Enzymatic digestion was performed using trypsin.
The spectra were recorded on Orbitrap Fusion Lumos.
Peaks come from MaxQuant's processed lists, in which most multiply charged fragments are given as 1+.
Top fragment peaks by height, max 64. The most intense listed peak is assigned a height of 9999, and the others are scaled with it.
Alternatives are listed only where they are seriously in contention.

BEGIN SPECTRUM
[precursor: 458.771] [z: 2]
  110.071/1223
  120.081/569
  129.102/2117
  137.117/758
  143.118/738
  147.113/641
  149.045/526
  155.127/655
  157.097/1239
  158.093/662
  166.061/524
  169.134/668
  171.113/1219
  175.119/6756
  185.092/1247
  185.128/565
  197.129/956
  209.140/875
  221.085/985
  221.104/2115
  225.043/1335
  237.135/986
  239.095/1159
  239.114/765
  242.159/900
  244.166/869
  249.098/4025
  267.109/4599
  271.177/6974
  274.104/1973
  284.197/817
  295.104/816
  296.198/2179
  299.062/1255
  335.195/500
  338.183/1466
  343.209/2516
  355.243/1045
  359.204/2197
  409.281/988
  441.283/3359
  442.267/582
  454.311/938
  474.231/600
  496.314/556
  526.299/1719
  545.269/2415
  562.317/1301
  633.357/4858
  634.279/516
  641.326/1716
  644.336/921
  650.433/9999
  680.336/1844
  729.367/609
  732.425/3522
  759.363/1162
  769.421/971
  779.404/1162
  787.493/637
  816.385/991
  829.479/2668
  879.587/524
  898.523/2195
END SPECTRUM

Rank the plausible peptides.
EHPVVISK(+8.01)
ID confidence: 0.99
Close rivals: -

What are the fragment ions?
110.07,immonium H
137.12,y1-H2O
155.13,y1
239.11,a2
242.16,y2
249.10,b2-H2O
267.11,b2
296.20,int(PVV)
355.24,y3
409.28,int(PVVI)
454.31,y4
496.31,int(PVVIS)
650.43,y6
787.49,y7